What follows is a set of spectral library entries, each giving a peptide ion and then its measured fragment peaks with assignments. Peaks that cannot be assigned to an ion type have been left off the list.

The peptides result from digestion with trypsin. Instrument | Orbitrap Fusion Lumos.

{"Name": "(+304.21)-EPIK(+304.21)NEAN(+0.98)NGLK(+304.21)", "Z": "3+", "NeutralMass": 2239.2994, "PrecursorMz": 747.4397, "mz_array": [305.214, 406.263, 434.256, 451.318, 538.853, 564.404, 621.427, 644.394, 660.395, 695.915, 735.467, 741.439, 753.423, 838.959, 850.490, 904.030, 921.532, 1164.621, 1505.844], "intensity_array": [353, 181, 999, 660, 138, 138, 366, 212, 409, 265, 964, 268, 770, 104, 566, 690, 240, 216, 127], "assignment": ["intact tag", "a1", "b1", "y1", "b4^2+", "y2", "y3", "b3", "b6^2+", "b7^2+", "y4", "p-H2O^3+", "b8^2+", "b10^2+", "y5", "y11^2+", "y6", "y8", "b8"]}
Confidence: high, 99%

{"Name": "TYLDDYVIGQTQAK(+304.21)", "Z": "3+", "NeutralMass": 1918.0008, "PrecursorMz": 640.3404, "mz_array": [136.075, 186.087, 230.113, 237.123, 265.118, 279.098, 305.213, 344.145, 378.166, 378.203, 392.181, 394.125, 451.320, 493.192, 507.206, 516.313, 522.357, 590.242, 608.255, 633.389, 650.416, 734.438, 751.461, 753.304, 771.315, 852.377, 870.384, 918.531, 936.542], "intensity_array": [165, 107, 102, 822, 311, 73, 49, 126, 58, 44, 50, 212, 792, 154, 120, 72, 999, 62, 92, 115, 273, 65, 156, 52, 77, 88, 49, 92, 101], "assignment": ["imm Y", "GQ internal", "QT internal", "a2", "b2", "DY internal", "intact tag", "LDD internal", "DYV internal", "b3", "YLD internal", "DDY internal", "y1", "DDYV internal", "YLDD internal", "y7-H2O^2+", "y2", "b5-H2O", "b5", "y3-NH3", "y3", "y4-NH3", "y4", "b6-H2O", "b6", "b7-H2O", "b7", "y6-H2O", "y6"]}
Confidence: high, 99%

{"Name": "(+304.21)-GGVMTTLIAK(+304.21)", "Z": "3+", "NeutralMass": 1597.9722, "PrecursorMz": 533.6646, "mz_array": [215.139, 305.215, 419.257, 451.319, 490.330, 518.325, 522.356, 621.371, 635.441, 649.365, 722.419, 732.402, 748.525, 750.414, 823.464, 833.450, 851.462, 946.533, 964.546], "intensity_array": [28, 52, 99, 527, 120, 815, 999, 46, 422, 408, 31, 190, 49, 139, 35, 486, 227, 48, 65], "assignment": ["TL internal", "intact tag", "b2", "y1", "a3", "b3", "y2", "a4", "y3", "b4", "a5", "b5-H2O", "y4", "b5", "a6", "b6-H2O", "b6", "b7-H2O", "b7"]}
Confidence: high, 99%

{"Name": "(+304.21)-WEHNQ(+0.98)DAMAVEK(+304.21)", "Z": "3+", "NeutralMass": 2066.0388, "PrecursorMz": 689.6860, "mz_array": [110.071, 203.085, 244.092, 252.108, 305.214, 359.119, 379.201, 430.157, 436.222, 451.319, 463.298, 491.291, 496.177, 500.743, 549.745, 558.256, 580.361, 585.262, 593.774, 620.335, 659.292, 679.429, 729.399, 750.467, 757.396, 871.432, 881.507, 952.545, 1115.503, 1186.541, 1196.609, 1317.588], "intensity_array": [78, 15, 28, 21, 68, 36, 193, 35, 313, 323, 43, 84, 40, 220, 185, 999, 387, 146, 769, 268, 82, 282, 49, 240, 129, 15, 106, 40, 30, 25, 22, 17], "assignment": ["imm H", "AM internal", "NQ(+0.98) internal", "HN internal", "intact tag", "NQ(+0.98)D internal", "b3^2+", "NQ(+0.98)DA internal", "b4^2+", "y1", "a1", "b1", "HNQ(+0.98)D internal", "b5^2+", "b6-NH3^2+", "b6^2+", "y2", "b7-NH3^2+", "b7^2+", "b2", "b8^2+", "y3", "a3", "y4", "b3", "b4", "y5", "y6", "b6", "b7", "y8", "b8"]}
Confidence: high, 99%